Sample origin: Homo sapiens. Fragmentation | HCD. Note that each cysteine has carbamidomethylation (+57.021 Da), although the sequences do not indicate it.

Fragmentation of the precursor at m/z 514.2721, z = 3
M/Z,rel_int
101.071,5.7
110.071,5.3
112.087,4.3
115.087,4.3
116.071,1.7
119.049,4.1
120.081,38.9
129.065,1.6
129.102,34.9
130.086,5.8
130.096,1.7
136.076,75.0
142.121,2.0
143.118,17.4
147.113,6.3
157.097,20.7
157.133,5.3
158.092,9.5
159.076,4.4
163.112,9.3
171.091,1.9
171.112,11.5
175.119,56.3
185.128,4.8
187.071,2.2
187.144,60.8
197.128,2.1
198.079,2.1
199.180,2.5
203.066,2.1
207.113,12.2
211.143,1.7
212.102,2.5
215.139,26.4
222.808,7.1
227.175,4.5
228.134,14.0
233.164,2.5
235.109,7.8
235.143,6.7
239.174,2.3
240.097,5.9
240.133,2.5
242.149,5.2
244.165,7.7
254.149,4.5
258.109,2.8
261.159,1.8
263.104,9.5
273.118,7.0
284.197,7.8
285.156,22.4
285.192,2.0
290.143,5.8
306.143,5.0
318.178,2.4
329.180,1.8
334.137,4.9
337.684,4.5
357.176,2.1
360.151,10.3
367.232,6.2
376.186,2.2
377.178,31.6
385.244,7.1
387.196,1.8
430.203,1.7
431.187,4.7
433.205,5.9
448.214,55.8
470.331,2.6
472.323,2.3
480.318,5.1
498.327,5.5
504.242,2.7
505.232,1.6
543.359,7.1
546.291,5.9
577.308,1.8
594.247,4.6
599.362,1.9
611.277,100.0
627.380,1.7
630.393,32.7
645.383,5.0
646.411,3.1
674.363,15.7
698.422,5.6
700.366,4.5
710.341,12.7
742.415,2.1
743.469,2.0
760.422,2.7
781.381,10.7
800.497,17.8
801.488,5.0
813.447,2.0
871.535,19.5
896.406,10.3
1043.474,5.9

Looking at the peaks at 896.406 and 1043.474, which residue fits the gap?
A residue mass of 147.068, that of phenylalanine (F), matches the observed gap of 147.068.

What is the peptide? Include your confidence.
1. TLLGLFDAVYASDR [almost certain]

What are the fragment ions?
| m/z | ion |
|---|---|
| 175.119 | y1 |
| 290.143 | y2 |
| 377.178 | y3 |
| 448.214 | y4 |
| 611.277 | y5 |
| 306.143 | y5²⁺ |
| 710.341 | y6 |
| 781.381 | y7 |
| 896.406 | y8 |
| 1043.474 | y9 |
| 215.139 | b2 |
| 385.244 | b4 |
| 498.327 | b5 |
| 760.422 | b7 |
| 158.092 | y1-NH3 |
| 273.118 | y2-NH3 |
| 360.151 | y3-NH3 |
| 430.203 | y4-H2O |
| 431.187 | y4-NH3 |
| 594.247 | y5-NH3 |
| 197.128 | b2-H2O |
| 367.232 | b4-H2O |
| 480.318 | b5-H2O |
| 627.380 | b6-H2O |
| 742.415 | b7-H2O |
| 813.447 | b8-H2O |
| 187.144 | a2 |
| 470.331 | a5 |
| 143.118 | int(LG-CO) |
| 159.076 | int(AS) |
| 171.112 | int(LG) |
| 187.071 | int(DA) |
| 199.180 | int(LL-CO) |
| 203.066 | int(SD) |
| 207.113 | int(YA-CO) |
| 227.175 | int(LL) |
| 233.164 | int(LF-CO) |
| 235.109 | int(YA) |
| 261.159 | int(LF) |
| 263.104 | int(FD) |
| 284.197 | int(LLG) |
| 318.178 | int(GLF) |
| 334.137 | int(FDA) |
| 376.186 | int(LFD) |
| 433.205 | int(GLFD) |
| 112.087 | imm R-NH3 |
| 120.081 | imm F |
| 136.076 | imm Y |

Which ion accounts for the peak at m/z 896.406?
m/z 896.406 is labelled y8, which refers to the last 8 residues (DAVYASDR), charge 1+.

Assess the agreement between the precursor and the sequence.
Theory gives m/z 514.2717; the error is then +0.8 ppm.

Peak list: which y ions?
y1, y2, y3, y4, y5, y6, y7, y8 and y9.